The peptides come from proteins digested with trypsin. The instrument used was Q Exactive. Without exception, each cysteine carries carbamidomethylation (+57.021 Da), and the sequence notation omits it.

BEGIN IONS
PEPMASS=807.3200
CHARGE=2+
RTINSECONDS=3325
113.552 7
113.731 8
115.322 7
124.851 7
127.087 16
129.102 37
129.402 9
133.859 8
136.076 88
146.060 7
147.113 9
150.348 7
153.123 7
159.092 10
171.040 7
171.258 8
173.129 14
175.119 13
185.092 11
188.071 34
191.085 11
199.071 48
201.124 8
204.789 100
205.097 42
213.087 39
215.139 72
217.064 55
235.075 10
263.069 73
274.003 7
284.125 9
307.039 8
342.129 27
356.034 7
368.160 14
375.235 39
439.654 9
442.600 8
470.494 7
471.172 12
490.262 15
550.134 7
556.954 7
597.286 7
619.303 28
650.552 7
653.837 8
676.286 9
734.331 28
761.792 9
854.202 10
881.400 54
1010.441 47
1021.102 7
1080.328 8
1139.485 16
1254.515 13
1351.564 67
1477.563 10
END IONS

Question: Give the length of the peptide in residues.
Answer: The peptide is 13 residues long.

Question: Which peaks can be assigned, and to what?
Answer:
175.12,y1
375.24,y3
490.26,y4
619.30,y5
734.33,y6
881.40,y7
1010.44,y8
1139.49,y9
1254.52,y10
1351.56,y11
676.29,y11^2
263.07,b2
199.07,b2-64
235.08,a2
342.13,int(PDE)
471.17,int(PDEE)

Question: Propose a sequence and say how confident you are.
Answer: {"M(+15.99)DPDEEFDEDSLR": 0.99}

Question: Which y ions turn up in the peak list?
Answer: y1, y3, y4, y5, y6, y7, y8, y9, y10 and y11.

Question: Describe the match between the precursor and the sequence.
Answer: Error in ppm: +3.4 (calculated m/z 807.3172).